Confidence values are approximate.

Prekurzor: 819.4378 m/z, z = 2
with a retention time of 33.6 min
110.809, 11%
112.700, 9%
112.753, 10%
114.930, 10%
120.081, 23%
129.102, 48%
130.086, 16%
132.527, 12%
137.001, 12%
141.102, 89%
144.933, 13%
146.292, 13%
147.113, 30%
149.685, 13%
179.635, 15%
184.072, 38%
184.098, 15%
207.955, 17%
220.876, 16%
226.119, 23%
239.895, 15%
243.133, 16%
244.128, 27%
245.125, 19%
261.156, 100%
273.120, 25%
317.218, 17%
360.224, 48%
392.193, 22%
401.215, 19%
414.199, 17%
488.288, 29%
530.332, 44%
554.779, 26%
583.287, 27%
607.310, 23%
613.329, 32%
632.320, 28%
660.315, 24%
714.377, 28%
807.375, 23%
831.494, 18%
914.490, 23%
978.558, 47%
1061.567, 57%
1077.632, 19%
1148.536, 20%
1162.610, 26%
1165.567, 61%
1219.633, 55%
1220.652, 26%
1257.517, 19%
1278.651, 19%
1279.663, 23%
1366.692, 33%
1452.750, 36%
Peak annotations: 147.11 (y1 +K) | 261.16 (y2 +N) | 360.22 (y3 +V) | 530.33 (y5 +GI) | 831.49 (y8 +STL) | 978.56 (y9 +F) | 1077.63 (y10 +V) | 1452.75 (y13 +NTC(cam)) | 401.22 (b3 +K(cam)NT) | 660.32 (b5 +C(cam)V) | 807.38 (b6 +F) | 554.78 (b9²⁺ +STL) | 1165.57 (b10 +G) | 583.29 (b10²⁺) | 1278.65 (b11 +I) | 129.10 (y1-H2O) | 130.09 (y1-NH3) | 244.13 (y2-NH3) | 1148.54 (b10-NH3) | 632.32 (a5) | 120.08 (immonium F) | 1279.66 (b11 isotope)
Best candidate: K(cam)NTC(cam)VFSTLGIVNK 80% / other 20%

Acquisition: The analysed material came from Prevotella intermedia ATCC 25611 = DSM 20706. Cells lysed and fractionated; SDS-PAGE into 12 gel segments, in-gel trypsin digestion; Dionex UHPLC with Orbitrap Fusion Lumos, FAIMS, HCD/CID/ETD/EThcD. Conditions of this sample: strain: ATCC 25611. Protease used: trypsin. Spectrometer: Orbitrap Fusion Lumos.